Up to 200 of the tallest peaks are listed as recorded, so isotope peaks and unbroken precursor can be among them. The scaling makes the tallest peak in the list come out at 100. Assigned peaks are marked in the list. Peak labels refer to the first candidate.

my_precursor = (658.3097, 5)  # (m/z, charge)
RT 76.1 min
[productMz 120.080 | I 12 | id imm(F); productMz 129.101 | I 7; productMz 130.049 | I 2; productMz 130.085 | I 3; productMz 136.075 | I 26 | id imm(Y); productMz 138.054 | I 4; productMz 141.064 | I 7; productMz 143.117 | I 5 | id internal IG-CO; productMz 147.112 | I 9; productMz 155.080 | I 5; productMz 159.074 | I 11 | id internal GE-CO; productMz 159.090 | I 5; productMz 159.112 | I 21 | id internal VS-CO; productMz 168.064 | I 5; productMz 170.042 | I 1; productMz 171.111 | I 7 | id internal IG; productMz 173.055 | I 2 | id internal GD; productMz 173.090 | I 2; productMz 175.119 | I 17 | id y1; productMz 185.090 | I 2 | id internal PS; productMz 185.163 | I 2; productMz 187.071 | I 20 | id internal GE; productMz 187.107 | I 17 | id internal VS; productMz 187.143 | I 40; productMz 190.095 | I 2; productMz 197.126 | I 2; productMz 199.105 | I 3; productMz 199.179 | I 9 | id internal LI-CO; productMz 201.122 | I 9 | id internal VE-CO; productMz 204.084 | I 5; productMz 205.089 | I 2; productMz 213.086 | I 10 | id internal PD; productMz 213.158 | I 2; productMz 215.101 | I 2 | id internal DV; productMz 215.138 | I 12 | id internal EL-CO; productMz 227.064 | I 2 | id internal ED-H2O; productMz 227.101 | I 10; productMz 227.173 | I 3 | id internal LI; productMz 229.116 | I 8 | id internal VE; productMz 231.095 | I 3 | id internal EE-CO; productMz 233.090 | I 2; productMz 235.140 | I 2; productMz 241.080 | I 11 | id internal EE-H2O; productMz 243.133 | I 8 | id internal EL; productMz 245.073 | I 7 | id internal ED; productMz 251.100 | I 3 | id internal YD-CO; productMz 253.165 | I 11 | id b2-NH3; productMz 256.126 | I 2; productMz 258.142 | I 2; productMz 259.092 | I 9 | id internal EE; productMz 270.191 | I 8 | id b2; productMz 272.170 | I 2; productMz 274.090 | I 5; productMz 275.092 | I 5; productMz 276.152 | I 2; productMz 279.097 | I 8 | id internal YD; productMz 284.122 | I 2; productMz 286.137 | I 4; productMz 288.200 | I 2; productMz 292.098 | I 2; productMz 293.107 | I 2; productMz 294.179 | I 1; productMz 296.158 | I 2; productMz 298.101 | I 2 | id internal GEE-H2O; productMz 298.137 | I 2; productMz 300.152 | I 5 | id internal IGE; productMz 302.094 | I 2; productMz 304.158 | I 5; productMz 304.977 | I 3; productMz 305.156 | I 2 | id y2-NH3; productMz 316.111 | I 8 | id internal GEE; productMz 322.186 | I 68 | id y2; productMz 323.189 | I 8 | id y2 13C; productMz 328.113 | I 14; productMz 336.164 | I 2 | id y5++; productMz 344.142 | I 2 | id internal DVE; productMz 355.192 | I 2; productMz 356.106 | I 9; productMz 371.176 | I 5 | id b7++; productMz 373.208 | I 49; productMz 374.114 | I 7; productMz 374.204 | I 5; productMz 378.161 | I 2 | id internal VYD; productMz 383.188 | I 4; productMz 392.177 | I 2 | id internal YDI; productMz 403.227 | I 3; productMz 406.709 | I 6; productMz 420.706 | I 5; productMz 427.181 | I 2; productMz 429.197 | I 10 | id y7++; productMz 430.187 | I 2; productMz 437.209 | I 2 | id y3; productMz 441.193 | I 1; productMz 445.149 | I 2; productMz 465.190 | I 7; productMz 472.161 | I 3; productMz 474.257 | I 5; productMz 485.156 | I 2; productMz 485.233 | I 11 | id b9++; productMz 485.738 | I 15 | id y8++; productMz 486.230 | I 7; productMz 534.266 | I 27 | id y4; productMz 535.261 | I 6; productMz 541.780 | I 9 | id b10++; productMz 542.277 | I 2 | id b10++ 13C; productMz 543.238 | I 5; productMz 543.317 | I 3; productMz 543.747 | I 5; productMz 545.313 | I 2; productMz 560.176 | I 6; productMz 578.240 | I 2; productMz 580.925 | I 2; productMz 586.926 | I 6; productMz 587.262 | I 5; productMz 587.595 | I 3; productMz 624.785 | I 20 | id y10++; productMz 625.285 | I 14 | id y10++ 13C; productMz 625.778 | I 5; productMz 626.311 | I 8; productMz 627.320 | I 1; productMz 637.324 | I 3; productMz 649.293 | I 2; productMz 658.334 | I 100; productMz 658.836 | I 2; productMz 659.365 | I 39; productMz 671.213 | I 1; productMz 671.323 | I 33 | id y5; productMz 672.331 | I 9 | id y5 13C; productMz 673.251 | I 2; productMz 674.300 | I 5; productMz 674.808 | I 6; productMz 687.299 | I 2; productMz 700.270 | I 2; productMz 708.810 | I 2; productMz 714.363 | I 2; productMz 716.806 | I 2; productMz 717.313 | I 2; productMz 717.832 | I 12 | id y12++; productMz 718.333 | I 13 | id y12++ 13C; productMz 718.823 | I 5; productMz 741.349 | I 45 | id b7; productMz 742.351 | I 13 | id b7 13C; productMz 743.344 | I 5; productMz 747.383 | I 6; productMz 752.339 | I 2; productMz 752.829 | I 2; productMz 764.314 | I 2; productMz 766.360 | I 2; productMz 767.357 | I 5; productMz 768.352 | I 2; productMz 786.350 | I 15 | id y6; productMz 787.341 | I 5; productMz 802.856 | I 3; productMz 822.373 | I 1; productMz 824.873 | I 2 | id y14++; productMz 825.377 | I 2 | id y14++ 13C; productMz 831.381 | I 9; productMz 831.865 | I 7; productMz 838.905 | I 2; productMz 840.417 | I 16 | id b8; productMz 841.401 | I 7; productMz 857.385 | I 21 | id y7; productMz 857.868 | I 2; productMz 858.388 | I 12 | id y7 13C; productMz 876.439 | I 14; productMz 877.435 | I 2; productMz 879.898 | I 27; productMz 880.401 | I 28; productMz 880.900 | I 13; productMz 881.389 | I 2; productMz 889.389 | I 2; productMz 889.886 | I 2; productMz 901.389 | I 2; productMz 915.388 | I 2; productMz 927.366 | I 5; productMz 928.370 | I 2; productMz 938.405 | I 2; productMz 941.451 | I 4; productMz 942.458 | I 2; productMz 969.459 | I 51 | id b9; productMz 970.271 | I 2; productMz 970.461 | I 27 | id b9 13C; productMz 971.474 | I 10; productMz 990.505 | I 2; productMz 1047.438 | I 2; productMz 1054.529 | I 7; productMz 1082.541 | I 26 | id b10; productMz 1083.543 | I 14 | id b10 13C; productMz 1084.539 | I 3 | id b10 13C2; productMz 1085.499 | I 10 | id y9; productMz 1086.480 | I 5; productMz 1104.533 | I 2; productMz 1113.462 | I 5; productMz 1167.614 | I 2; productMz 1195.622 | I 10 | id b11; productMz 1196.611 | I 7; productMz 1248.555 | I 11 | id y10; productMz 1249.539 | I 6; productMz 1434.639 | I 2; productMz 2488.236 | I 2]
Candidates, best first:
* LRPSGDDVELIGEEEDVSVYDIADHPDFR [confident]
Formula: C142H215N37O53
Calculated mass: 3286.5266 Da
Intensity explained: 52%
Bonds covered: 18 of 28
From protein: (E3-independent) E2 ubiquitin-conjugating enzyme UBE2O (Ube2o, Q6ZPJ3)
Species: Mus musculus
Precursor neutral mass: 3286.512 Da
Residues whose order the peaks leave open: L1-R2, P3-D7, G12-E15, D16-V17, S18-V19

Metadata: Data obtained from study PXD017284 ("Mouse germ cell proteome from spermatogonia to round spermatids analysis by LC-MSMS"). The sample originates from Mus musculus. Lysis in urea/thiourea/SDS buffer, DTT reduction, IAM alkylation, trypsin digestion; high-pH reversed-phase fractionation into five fractions; Ultimate 3000 nanoLC with Q Exactive HF data-dependent MS/MS. Cleavage enzyme: trypsin. Run on Q Exactive HF, fragmented with HCD.